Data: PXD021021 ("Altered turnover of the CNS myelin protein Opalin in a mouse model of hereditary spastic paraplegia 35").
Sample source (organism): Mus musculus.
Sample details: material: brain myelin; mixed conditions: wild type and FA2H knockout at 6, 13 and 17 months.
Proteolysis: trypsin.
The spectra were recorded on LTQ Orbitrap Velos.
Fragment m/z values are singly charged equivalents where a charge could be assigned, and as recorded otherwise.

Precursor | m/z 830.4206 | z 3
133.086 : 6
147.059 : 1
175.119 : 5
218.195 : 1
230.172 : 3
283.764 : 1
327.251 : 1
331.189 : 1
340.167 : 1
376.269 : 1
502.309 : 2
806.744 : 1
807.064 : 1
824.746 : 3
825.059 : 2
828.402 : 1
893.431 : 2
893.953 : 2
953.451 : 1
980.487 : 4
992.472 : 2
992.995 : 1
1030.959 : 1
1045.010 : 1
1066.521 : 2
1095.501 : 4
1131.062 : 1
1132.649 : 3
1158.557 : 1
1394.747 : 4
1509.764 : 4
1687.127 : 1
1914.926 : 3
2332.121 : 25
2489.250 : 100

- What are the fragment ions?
  175.119 = y1 +R; 980.487 = y7; 1095.501 = y8 +D; 502.309 = b4²⁺; 1132.649 = b5 +E; 1394.747 = b7 +FD; 1509.764 = b8 +D; 893.431 = b10²⁺ +FE; 1914.926 = b11 +E; 824.746 = prec-NH3³⁺; 2489.250 = prec; 230.172 = intact tag

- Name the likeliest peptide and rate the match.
  (+229.16)-EC(+71.04)K(+229.16)IEFDDFEEC(+71.04)LLR - high

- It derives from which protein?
  NADH dehydrogenase [ubiquinone] iron-sulfur protein 5 (Ndufs5, Q99LY9), residues 55 to 69.